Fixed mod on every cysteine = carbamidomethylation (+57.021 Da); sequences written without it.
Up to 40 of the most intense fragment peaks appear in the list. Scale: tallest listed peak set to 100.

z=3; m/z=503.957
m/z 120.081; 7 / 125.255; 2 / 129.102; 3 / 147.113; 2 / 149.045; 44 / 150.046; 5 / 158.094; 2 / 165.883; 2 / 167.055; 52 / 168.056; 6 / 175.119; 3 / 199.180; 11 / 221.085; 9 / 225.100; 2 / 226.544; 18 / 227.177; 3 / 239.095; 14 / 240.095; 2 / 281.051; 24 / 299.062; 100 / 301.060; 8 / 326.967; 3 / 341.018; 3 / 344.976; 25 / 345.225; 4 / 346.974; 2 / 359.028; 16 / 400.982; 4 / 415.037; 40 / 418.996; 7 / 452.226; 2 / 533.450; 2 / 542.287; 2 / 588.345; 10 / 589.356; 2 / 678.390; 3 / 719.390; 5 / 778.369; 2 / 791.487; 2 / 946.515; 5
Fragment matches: 158.094 is y_1-17; 175.119 is y_1; 199.180 is a_2; 227.177 is b_2; 345.225 is y_3; 542.287 is y_10^2; 588.345 is y_6; 678.390 is b_6; 719.390 is y_7; 791.487 is b_7; 946.515 is y_9
ID: LLISHNLMGSVIGR
Assignment confidence: fairly high, 90%
Lower-ranked matches: none
Modified residues: none
Chemical formula: C66H116N20O18S
Intensity explained: 11%
Bond coverage: 8 of 13
Measured neutral mass: 1508.849 Da
Residues the ladder does not order: I3-S4, G9-V11, I12-G13

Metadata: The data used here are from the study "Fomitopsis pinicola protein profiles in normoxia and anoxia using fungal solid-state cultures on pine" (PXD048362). Sample origin: Fomitopsis pinicola. The peptides result from digestion with trypsin. Spectra from Orbitrap Exploris 480.